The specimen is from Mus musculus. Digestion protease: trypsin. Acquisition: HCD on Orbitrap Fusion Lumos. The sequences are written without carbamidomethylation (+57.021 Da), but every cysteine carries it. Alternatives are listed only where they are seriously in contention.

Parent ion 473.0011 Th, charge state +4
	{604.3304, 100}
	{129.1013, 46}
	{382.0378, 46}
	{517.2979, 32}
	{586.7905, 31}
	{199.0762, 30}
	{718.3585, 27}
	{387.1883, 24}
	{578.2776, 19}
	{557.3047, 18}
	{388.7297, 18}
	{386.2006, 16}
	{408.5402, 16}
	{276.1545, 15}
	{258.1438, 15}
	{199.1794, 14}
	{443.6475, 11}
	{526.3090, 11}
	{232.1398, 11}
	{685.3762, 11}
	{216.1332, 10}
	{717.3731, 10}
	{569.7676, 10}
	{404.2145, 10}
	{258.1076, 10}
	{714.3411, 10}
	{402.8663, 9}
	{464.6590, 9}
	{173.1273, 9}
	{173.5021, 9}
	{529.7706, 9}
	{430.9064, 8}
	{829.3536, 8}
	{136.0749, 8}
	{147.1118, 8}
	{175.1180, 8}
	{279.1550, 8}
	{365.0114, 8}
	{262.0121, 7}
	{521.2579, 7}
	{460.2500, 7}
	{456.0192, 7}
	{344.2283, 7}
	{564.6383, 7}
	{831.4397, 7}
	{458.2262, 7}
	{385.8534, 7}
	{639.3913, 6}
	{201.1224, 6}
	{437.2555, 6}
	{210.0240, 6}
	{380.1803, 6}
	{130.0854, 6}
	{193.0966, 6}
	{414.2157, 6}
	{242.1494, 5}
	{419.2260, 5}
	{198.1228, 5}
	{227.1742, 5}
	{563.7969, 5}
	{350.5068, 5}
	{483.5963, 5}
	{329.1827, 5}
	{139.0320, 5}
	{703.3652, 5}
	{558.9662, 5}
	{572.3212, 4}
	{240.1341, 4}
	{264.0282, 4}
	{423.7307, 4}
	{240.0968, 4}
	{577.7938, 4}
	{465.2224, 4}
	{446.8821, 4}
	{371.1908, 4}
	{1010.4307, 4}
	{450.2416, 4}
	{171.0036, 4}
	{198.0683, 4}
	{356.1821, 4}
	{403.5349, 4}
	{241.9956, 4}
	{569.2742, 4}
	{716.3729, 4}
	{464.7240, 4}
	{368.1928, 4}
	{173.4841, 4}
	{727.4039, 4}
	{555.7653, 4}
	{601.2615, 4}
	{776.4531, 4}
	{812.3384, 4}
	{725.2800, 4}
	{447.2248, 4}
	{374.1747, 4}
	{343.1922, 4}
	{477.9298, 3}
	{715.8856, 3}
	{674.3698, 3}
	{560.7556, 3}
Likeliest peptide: KSKPMKEDNNLSLQEK (confidence 0.99)
Share of listed intensity explained: 40%; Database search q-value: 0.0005; Species: Mus musculus; Measured neutral mass: 1887.975 Da
Identified fragments: 129.10 [y1-H2O]; 130.09 [y1-NH3]; 147.11 [y1]; 198.12 [b2-H2O]; 216.13 [b2]; 258.14 [y2-H2O]; 276.15 [y2]; 329.18 [int(SLQ)]; 344.23 [b3]; 371.19 [int(LQE)]; 386.20 [y3-H2O]; 387.19 [y3-NH3]; 404.21 [y3]; 458.23 [b12³⁺]; 517.30 [y4]; 521.26 [b9-NH3²⁺]; 529.77 [b9²⁺]; 572.32 [b5]; 577.79 [b10-H2O²⁺]; 578.28 [b10-NH3²⁺]; 586.79 [b10²⁺]; 601.26 [int(PMKED)]; 604.33 [y5]